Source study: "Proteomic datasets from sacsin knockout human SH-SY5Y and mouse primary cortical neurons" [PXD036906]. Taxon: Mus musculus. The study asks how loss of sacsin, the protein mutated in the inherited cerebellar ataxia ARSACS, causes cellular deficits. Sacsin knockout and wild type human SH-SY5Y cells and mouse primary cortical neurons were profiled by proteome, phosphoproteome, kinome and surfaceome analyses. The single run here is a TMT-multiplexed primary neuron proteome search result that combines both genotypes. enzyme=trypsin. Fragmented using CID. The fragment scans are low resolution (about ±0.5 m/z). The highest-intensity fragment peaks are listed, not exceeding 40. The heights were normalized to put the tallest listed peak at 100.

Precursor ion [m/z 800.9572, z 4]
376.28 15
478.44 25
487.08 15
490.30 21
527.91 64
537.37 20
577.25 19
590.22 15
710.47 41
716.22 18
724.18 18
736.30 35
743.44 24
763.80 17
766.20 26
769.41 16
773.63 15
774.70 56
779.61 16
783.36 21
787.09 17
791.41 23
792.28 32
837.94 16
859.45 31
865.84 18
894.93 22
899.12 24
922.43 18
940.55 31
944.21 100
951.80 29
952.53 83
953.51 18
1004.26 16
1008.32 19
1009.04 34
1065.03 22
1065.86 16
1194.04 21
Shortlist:
- (+229.16)-N(+0.98)GQWVGTVLLNAC(+57.02)EIIERPSK(+229.16)K(+229.16) - likely, 75%
- (+229.16)-NGQWVGTVLLN(+0.98)AC(+57.02)EIIERPSK(+229.16)K(+229.16) - long shot, 15%
Species: Mus musculus | Precursor neutral mass: 3199.800 Da
Fragment assignments (best match):
376.28	y1
779.61	y9(2+)
859.45	y10(2+)
894.93	y11(2+)
952.53	y12(2+)
1009.04	y13(2+)
710.47	y14(3+)
1194.04	y17(2+)
716.22	b4
1065.03	y14(2+) or b17(2+)